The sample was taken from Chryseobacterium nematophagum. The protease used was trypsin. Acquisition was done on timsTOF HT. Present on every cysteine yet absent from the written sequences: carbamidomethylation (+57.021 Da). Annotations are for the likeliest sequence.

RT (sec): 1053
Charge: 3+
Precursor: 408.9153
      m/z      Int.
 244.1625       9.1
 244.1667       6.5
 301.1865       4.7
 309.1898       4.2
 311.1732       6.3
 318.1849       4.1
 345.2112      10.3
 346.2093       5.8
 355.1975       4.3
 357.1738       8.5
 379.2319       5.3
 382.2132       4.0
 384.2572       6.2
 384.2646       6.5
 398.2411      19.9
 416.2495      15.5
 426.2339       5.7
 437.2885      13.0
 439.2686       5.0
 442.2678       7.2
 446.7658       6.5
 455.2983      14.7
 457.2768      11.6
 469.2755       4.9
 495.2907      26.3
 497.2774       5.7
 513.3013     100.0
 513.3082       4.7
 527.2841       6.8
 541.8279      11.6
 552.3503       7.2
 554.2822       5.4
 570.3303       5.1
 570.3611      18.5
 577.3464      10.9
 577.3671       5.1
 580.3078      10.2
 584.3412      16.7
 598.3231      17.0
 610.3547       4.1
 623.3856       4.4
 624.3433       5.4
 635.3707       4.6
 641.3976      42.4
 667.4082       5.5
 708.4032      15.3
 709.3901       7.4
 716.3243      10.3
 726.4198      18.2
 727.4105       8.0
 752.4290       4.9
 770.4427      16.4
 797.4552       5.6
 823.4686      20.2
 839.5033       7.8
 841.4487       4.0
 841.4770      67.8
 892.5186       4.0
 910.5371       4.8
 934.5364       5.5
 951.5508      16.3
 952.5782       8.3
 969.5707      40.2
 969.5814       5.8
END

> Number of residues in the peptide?
A total of 12 residues.

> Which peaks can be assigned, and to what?
mz,ion
244.1667,y2
345.2112,y3
355.1975,int EKP
384.2572,b4
398.2411,y4-H2O
416.2495,y4
426.2339,int AEKP
437.2885,b5-H2O
442.2678,int LKAE
455.2983,b5
457.2768,int KAEK
495.2907,y5-H2O
513.3013,y5
541.8279,y10^2+
577.3464,y11^2+
584.3412,b6
623.3856,y6-H2O
641.3976,y6
752.4290,y7-H2O
770.4427,y7
823.4686,y8-H2O
841.4770,y8
951.5508,y9-H2O
969.5707,y9

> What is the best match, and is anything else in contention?
AALKAEKPATPK
Match confidence: 99%

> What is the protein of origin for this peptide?
Uncharacterized protein (D1632_05180, A0A3M7LE49), residues 155 to 166; it is shared, with other genes numbering 1.

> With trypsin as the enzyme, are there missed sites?
1: after K4.

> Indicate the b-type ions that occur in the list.
b4, b5 and b6.

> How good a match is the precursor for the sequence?
The calculated value is m/z 408.9152, and the resulting error is +0.2 ppm.